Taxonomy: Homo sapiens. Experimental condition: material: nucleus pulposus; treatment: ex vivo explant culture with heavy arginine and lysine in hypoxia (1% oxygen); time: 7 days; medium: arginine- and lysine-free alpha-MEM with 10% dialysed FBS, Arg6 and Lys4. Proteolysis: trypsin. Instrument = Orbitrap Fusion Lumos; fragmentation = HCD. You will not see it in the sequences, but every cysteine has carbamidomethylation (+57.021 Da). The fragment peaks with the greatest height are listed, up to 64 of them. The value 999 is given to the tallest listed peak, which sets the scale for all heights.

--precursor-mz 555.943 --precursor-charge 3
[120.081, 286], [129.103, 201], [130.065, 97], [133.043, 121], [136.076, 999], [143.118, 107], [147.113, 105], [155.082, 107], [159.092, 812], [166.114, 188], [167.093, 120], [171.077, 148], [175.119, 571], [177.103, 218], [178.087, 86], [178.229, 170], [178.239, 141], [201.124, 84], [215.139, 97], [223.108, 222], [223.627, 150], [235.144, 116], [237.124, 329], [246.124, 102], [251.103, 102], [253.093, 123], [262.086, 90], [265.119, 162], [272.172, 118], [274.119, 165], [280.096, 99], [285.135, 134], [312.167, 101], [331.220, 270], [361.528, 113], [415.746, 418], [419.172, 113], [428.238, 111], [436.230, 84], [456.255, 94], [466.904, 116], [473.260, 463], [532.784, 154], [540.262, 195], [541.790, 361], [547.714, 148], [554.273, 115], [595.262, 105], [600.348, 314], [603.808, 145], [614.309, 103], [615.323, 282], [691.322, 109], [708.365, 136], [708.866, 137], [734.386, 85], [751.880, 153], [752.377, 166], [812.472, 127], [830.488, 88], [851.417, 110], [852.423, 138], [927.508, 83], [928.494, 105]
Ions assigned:
* 136.076 = immonium Y
* 159.092 = immonium W
* 175.119 = y1
* 473.260 = y8++
* 415.746 = y7++
* 541.790 = y9++
* 120.081 = immonium F
* 615.323 = y10++
* 331.220 = y2
* 223.108 = a2
* 166.114 = y2++
* 752.377 = y12++ isotope
* 274.119 = int(SW)
* 532.784 = y9-H2O++
* 751.880 = y12++
* 223.627 = y3++
* 708.866 = y11++ isotope
* 708.365 = y11++
* 285.135 = int(FH)
* 812.472 = y7-H2O
* 253.093 = int(HN[Deamidated])
* 419.172 = b3-H2O
* 428.238 = y3-H2O
* 928.494 = y8-NH3
* 251.103 = b2
* 246.124 = int(SW-CO)
* 215.139 = int(TL)
* 830.488 = y7
* 927.508 = y8-H2O
Suggested sequence: YSWFHN[Deamidated]GTLLDRR (almost certain, 99%)
Formula: C76H108N22O21
Theoretical neutral mass: 1664.8059 Da
Explained intensity: 60%
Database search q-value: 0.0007
Protein match: Cartilage intermediate layer protein 2 (CILP2, Q8IUL8)
Protein positions: 324-336
Protein's organism: Homo sapiens
Precursor neutral mass: 1664.807 Da
Stretches of unproven order: G7-L10